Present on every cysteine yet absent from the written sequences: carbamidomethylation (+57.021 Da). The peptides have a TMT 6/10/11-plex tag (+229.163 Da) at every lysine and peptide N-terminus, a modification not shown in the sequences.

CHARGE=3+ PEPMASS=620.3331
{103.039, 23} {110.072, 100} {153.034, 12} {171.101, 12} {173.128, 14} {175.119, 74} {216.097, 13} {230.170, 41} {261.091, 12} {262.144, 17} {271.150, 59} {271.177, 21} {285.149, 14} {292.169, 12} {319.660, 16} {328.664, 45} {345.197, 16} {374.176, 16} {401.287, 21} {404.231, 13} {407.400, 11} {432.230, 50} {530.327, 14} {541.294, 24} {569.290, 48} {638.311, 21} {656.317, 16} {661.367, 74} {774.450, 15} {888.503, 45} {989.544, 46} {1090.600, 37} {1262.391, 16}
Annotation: imm(H) = 110.072, y1 = 175.119, internal-TN = 216.097, cleaved tag = 230.170, internal-ME = 261.091, y2-NH3 = 271.177, b3(2+) = 285.149, b4-H2O(2+) = 319.660, b4(2+) = 328.664, b1 = 345.197, internal-IME = 374.176, y3 = 401.287, a2 = 404.231, b2 = 432.230, y4 = 530.327, a3 = 541.294, b3 = 569.290, b4-H2O = 638.311, b4 = 656.317, y5 = 661.367, y6 = 774.450, y7 = 888.503, y8 = 989.544, y9 = 1090.600
Best candidate: DSHSLTTNIMEILR
Reliability: 99%
Mods: only the fixed ones | Elemental formula: C76[13C]4H136N21[15N]O26S | Theoretical neutral mass: 1857.9821 Da | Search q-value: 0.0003 | Protein's organism: Homo sapiens | Order not shown by the fragments: none

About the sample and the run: Organism of origin: Homo sapiens. Sample conditions: material: lysate mix of HEK293, K-562, HepG2 cells and placenta; method: kinobeads pull-down, TMT labelled. Digestion was done with trypsin.